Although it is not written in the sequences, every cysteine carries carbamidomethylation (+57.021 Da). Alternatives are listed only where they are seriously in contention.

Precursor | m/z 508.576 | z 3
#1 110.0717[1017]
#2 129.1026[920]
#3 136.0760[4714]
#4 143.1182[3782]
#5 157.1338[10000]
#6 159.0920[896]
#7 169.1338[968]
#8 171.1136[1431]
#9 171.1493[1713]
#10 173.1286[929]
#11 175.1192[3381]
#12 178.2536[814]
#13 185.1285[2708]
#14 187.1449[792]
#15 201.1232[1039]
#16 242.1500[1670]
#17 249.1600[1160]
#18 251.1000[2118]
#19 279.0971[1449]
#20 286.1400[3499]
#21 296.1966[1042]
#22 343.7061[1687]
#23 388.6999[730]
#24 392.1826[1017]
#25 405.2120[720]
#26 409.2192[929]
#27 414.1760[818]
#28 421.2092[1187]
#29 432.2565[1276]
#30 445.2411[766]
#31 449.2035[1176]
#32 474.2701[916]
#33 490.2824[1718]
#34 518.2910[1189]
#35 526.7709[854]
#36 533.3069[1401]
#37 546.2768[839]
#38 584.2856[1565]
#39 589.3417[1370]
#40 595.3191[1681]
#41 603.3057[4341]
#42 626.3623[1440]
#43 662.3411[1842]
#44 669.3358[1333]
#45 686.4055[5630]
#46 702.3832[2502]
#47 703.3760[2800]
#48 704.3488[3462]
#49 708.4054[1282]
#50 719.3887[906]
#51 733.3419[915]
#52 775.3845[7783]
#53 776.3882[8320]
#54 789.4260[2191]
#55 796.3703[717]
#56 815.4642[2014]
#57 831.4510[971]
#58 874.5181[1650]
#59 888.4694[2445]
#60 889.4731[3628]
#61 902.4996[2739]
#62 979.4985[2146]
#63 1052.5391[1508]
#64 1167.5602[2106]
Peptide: MFEHPYWTAVSR [90%]
PTMs: none
Formula: C71H98N18O18S
Calculated monoisotopic mass: 1522.7027 Da
Intensity explained: 12%
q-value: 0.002
Measured neutral mass: 1522.706 Da
Order taken from the database: M1-H4, P5-Y6, A9-S11
Fragment ions: 110.0717 [H immonium], 136.0760 [Y immonium], 159.0920 [W immonium], 175.1192 [y1], 432.2565 [y4], 533.3069 [y5], 719.3887 [y6], 979.4985 [y8]
Apparently also in the isolation window: ALGIDYIATGHYAR (3+), giving 185.1285 [b2], 242.1500 [b3], 409.2192 [y3], 546.2768 [y4], 704.3488 [y6], 775.3845 [y7], 888.4694 [y8]

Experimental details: The sample is from Moorella thermoacetica ATCC 39073. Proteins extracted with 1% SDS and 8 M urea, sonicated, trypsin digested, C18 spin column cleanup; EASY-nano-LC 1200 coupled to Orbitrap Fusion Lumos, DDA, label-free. Recorded for this sample: strain: ATCC 39073. Protease for the digest: trypsin. Spectra were recorded on Orbitrap Fusion Lumos using HCD fragmentation.